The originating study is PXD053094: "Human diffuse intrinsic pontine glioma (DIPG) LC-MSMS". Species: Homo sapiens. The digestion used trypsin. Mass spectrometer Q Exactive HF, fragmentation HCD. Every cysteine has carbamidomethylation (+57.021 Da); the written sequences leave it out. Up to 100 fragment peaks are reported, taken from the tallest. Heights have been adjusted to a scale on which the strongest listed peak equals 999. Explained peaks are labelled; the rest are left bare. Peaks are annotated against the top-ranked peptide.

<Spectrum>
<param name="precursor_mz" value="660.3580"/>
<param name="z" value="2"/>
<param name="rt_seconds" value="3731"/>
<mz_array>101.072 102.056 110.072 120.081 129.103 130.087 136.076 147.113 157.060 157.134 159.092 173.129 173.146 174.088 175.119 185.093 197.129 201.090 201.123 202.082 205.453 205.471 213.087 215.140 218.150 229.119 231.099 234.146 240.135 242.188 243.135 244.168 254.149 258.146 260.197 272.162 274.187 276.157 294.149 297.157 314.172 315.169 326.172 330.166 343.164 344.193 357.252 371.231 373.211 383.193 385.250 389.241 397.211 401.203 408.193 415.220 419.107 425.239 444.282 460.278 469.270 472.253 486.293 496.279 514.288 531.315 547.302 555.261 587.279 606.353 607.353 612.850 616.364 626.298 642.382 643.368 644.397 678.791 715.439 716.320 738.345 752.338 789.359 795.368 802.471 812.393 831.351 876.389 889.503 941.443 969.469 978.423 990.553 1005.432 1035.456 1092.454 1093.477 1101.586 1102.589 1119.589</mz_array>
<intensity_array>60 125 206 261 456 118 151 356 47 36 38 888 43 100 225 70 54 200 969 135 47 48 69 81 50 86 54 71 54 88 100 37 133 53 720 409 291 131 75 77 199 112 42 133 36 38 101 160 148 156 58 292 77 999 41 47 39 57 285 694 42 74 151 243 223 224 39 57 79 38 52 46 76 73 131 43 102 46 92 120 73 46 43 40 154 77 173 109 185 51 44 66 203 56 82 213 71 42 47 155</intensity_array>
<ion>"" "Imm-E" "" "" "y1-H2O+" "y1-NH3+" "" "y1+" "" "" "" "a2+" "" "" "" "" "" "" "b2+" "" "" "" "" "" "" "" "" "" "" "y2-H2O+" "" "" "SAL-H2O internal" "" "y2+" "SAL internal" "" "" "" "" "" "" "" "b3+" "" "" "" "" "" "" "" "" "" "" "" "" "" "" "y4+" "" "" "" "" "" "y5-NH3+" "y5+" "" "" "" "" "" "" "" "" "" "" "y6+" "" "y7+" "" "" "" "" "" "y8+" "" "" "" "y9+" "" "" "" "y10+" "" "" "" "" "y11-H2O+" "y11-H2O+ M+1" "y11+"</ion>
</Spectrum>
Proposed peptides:
1. SLETSSALSPSLK, 99%
Calculated monoisotopic mass: 1318.6980 Da
Backbone bonds with an ion: 10 of 12
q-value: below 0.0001
Taxon: Homo sapiens
Measured neutral mass: 1318.701 Da
Stretches of unproven order: S1-L2, P10-S11